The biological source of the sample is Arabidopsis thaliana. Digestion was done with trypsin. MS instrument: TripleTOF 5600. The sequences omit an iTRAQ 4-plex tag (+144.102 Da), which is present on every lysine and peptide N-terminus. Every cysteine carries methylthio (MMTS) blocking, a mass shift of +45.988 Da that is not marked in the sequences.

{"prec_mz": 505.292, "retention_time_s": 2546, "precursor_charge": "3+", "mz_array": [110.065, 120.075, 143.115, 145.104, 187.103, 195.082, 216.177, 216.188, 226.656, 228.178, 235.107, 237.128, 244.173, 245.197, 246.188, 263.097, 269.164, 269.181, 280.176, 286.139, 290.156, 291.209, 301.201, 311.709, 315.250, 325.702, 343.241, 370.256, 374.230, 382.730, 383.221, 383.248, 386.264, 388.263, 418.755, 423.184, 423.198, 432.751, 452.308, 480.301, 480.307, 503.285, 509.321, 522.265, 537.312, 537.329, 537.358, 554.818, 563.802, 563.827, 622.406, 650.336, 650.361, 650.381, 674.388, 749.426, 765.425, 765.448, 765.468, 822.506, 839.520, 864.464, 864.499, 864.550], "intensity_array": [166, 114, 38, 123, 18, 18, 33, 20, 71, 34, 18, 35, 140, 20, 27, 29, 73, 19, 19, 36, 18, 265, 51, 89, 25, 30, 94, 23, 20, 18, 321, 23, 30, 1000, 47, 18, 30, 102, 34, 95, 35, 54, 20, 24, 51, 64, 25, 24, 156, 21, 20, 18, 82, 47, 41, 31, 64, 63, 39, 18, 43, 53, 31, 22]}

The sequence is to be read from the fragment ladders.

From precursor m/z 505.292 and charge 3+, the neutral mass comes to 1512.854 Da.

y ions read from the C-terminal end; the starting point is water plus a proton (19.018):
y1 291.209: +272.191 = K(+144.10)
y2 388.263: +97.054 = P
y3 503.285: +115.022 = D
y4 650.361: +147.076 = F
y5 749.426: +99.065 = V
y6 864.464: +115.038 = D
MH+ - last y ion: 649.40 = an unresolved gap

Series: b; read from: N-terminus; start: a proton (1.007):
b1 244.173: +243.166 = V with the terminal +144.10
b2 343.241: +99.068 = V
b3 480.307: +137.066 = H
b4 537.329: +57.022 = G
b6 765.448: +228.119 = a mass that would fit D + L/I, or E + V
b7 864.499: +99.051 = V

Given the precursor mass, the b ion at 537.329 and the y ion at 864.464 break bonds that are 113.08 apart: L/I

Matched to VVHGIDVFDPK, 1512.854 Da calc. The mass differences alone cannot distinguish L from I.

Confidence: 0.99
Fragment annotation: 388.263 = y2; 383.221 = b6^2; 291.209 = y1; 563.802 = b9^2; 244.173 = b1; 432.751 = b7^2; 343.241 = b2; 650.361 = y4; 269.164 = b4^2; 537.329 = b4; 765.448 = b6; 503.285 = y3; 864.464 = y6; 286.139 = int(GID); 480.307 = b3; 452.308 = a3; 864.499 = b7; 749.426 = y5; 325.702 = b5^2; 423.198 = int(HGID); 315.250 = a2; 370.256 = y2-H2O